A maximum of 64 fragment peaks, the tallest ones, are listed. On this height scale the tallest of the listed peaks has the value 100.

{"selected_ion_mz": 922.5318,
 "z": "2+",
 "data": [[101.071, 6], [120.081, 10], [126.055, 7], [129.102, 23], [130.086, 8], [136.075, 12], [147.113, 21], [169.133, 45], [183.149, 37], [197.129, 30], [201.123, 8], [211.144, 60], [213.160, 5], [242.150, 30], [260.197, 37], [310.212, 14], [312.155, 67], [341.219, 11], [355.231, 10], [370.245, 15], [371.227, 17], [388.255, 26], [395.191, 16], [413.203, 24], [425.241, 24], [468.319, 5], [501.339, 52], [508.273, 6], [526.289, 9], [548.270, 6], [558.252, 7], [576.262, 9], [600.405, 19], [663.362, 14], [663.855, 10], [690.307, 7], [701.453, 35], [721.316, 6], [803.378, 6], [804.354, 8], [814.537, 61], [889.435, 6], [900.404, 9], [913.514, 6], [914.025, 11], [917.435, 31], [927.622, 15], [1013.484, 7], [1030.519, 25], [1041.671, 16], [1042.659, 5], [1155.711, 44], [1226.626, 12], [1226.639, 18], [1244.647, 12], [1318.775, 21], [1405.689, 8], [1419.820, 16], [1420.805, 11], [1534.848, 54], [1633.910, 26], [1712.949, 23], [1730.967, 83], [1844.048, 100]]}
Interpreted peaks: 101.071 (imm. Q), 129.102 (y1-18), 130.086 (y1-17), 136.075 (imm. Y), 147.113 (y1), 169.133 (internal PV-28), 183.149 (a2), 197.129 (internal PV), 201.123 (internal TV), 211.144 (b2), 213.160 (internal VL), 242.150 (internal LQ), 260.197 (y2), 310.212 (b3), 312.155 (internal PVD), 341.219 (internal NIL), 355.231 (internal LQL), 370.245 (y3-18), 371.227 (y3-17), 388.255 (y3), 413.203 (internal PVDT), 425.241 (b4), 501.339 (y4), 508.273 (b5-18), 526.289 (b5), 576.262 (internal PVDTY), 600.405 (y5), 690.307 (internal PVDTYN), 701.453 (y6), 814.537 (y7), 889.435 (a8), 900.404 (b8-17), 913.514 (parent-18^2), 914.025 (parent-17^2), 917.435 (b8), 927.622 (y8), 1013.484 (b9-17), 1030.519 (b9), 1041.671 (y9), 1155.711 (y10), 1226.639 (b11-18), 1244.647 (b11), 1318.775 (y11), 1419.820 (y12), 1534.848 (y13), 1633.910 (y14), 1712.949 (y15-18), 1730.967 (y15), 1844.048 (parent)
Call: IPVDTYNNILTVLQLK 99%
Modifications: none
Precursor mass error: +1.9 ppm
Explained intensity: 90%
Backbone bonds with an ion: 15 of 15
Source protein: Vacuolar protein sorting-associated protein 35 (vps35, Q6ZM34)
Residues: 439-454
Precursor neutral mass: 1843.049 Da
Order not fixed by the main ion series: none

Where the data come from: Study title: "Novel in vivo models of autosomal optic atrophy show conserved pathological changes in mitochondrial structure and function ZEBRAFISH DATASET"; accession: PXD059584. Species sampled: Danio rerio. Sample details: material: larval heads. The protein sample was treated with trypsin for digestion. MS/MS acquired on Q Exactive. Processing: isotope clusters collapsed and converted to charge 1; other peaks left as measured.